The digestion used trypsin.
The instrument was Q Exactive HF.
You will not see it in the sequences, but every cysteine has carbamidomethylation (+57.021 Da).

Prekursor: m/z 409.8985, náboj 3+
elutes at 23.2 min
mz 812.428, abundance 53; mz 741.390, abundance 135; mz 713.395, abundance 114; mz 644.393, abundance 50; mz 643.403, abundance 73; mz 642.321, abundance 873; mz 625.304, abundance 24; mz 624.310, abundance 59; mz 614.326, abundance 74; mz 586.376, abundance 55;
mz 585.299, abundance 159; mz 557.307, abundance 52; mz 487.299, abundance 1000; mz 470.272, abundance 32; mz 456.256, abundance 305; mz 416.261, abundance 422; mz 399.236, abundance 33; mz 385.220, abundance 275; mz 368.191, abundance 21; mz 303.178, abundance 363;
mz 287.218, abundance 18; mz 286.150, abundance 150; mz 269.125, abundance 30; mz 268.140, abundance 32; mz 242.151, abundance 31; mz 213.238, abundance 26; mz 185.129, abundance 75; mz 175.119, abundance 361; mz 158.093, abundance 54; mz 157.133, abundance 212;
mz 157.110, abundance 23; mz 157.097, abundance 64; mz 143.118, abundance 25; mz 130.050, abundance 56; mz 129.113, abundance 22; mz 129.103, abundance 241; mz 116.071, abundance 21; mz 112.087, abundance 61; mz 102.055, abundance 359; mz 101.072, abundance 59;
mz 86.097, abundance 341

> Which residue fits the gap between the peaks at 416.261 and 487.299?
Subtraction gives 71.038, which matches the residue mass of alanine (A) (71.037).

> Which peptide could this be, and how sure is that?
RIDAEGVALQR
Estimated confidence: 0.85
Close rivals: RLDAEGVALQR (confidence 0.10)
I/L variants: identical fragment masses.

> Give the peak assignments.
{"86.097": "immonium L/I", "101.072": "immonium Q", "102.055": "immonium E", "112.087": "immonium R-NH3", "129.103": "internal GV-CO", "129.113": "a(1)", "157.097": "internal GV", "157.110": "y(1)-H2O", "157.133": "internal AL-CO", "158.093": "y(1)-NH3", "175.119": "y(1)", "185.129": "internal AL", "242.151": "internal LQ", "286.150": "y(2)-NH3", "303.178": "y(2)", "368.191": "b(3)-NH3", "385.220": "b(3)", "399.236": "y(3)-NH3", "416.261": "y(3)", "456.256": "b(4)", "470.272": "y(4)-NH3", "487.299": "y(4)", "557.307": "a(5)", "585.299": "b(5)", "614.326": "a(6)", "624.310": "b(6)-H2O", "642.321": "b(6)", "713.395": "a(7)", "741.390": "b(7)", "812.428": "b(8)"}

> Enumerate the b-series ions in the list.
b3, b4, b5, b6, b7 and b8.